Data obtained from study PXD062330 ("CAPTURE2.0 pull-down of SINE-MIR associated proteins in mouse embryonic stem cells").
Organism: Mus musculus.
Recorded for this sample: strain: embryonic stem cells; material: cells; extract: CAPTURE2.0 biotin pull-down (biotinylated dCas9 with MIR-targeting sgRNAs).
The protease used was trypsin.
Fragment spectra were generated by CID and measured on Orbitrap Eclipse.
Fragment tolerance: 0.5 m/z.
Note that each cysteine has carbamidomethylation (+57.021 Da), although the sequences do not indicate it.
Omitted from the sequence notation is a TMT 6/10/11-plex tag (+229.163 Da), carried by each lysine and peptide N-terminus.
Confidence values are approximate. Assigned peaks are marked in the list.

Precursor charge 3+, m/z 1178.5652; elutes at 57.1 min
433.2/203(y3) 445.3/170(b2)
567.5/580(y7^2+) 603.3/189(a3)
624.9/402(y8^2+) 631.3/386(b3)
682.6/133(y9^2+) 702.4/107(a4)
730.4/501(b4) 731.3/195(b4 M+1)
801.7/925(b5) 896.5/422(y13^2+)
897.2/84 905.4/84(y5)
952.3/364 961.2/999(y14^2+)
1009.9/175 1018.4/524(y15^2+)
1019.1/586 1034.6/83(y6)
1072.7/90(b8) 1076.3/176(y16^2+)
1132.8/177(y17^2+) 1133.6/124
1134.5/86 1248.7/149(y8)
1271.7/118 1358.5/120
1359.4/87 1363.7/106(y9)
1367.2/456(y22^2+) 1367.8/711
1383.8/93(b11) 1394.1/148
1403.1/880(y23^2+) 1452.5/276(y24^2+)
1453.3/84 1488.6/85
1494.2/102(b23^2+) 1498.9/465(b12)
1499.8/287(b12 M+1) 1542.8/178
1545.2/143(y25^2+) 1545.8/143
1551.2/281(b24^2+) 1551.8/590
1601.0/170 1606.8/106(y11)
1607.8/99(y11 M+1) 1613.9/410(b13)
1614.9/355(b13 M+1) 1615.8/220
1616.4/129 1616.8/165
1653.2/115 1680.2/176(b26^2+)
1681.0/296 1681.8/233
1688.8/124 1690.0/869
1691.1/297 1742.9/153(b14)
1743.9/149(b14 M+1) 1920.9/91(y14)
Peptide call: SQWVAPSSVVLDDEGQNEDDVEKDEER (0.99)
Chemical formula: C143[13C]8H235N37[15N]2O58 | Precursor mass error: -3.1 ppm | Share of listed intensity explained: 64% | Bonds covered: 19 of 26 | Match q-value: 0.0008 | Protein match: Exosome complex exonuclease RRP44 (Dis3, Q9CSH3) | Protein positions: 300-326 | Protein's organism: Mus musculus | Residues whose order the peaks leave open: S1-Q2, P6-S8, G15-Q16, N17-E18